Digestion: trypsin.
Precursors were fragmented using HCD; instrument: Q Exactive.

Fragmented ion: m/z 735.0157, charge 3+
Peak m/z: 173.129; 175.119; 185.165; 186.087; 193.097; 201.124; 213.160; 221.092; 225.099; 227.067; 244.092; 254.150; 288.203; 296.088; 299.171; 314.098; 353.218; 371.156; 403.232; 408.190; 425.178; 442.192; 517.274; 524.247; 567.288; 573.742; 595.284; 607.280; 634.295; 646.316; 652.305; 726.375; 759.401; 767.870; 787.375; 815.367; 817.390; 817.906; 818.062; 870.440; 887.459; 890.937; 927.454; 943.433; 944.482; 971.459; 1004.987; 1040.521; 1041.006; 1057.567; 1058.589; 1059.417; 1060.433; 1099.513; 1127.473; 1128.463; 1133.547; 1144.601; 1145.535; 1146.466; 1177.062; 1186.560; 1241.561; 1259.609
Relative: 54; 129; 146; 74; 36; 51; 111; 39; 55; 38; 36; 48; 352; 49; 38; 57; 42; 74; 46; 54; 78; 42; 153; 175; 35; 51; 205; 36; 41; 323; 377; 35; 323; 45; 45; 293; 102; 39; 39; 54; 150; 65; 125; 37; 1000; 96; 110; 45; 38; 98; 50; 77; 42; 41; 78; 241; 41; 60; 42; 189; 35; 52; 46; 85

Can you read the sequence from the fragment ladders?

In neutral form, the 3+ precursor at m/z 735.0157 has a mass of 2202.025 Da.

y series, read from the C-terminus, beginning at water plus a proton (19.018):
y1 175.119: +156.101 = R
y2 288.203: +113.084 = L/I
y3 403.232: +115.029 = D
y4 517.274: +114.042 = N
y5 646.316: +129.042 = E
y6 759.401: +113.085 = L/I
y7 887.459: +128.058 = Q
y8 944.482: +57.023 = G
y9 1057.567: +113.085 = L/I
y10 1144.601: +87.034 = S
The whole peptide (MH+) lies 1058.43 above the last y ion, matching residues not identified by this step

Beginning at a proton (1.007), read the b ions from the N-terminus:
b2 225.099: +224.092 = possibly H + S
b4 425.178: +200.079 = possibly A + E
b5 524.247: +99.069 = V
b6 595.284: +71.037 = A
b7 652.305: +57.021 = G
b8 815.367: +163.062 = Y
b ion 1146.466: +331.099 = residues not identified by this step

Given the precursor mass, the b ion at 815.367 and the y ion at 1144.601 break bonds that are 244.07 apart: possibly D + E, or M(+15.99) + P

So far the sequence reads <gap 224.092><gap 200.079>VAGY<gap 244.07>SLGQLENDLR, with masses in place of the unread parts. Leu and Ile weigh the same, so both are written L.

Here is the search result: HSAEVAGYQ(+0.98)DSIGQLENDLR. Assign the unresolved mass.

224.092: HS, 224.091 by calculation
200.079: AE, 200.080 by calculation
244.07: Q(+0.98)D, 244.070 by calculation
The peptide's calculated mass is 2202.019 Da.

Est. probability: 90%
Peak annotations:
m/z 175.119: y1+ +R
m/z 288.203: y2+ +L
m/z 403.232: y3+ +D
m/z 517.274: y4+ +N
m/z 646.316: y5+ +E
m/z 759.401: y6+ +L
m/z 887.459: y7+ +Q
m/z 944.482: y8+ +G
m/z 1057.567: y9+ +I
m/z 1144.601: y10+ +S
m/z 225.099: b2+ +HS
m/z 425.178: b4+ +AE
m/z 524.247: b5+ +V
m/z 595.284: b6+ +A
m/z 652.305: b7+ +G
m/z 815.367: b8+ +Y
m/z 408.190: b8++
m/z 1146.466: b11+ +Q(+0.98)DS
m/z 573.742: b11++
m/z 870.440: y7-NH3+
m/z 927.454: y8-NH3+
m/z 634.295: b7-H2O+
m/z 1128.463: b11-H2O+
m/z 567.288: a6+
m/z 787.375: a8+
m/z 173.129: int. SI-CO
m/z 186.087: int. GQ
m/z 193.097: int. GY-CO
m/z 201.124: int. SI
m/z 221.092: int. GY
m/z 244.092: int. EN
m/z 299.171: int. IGQ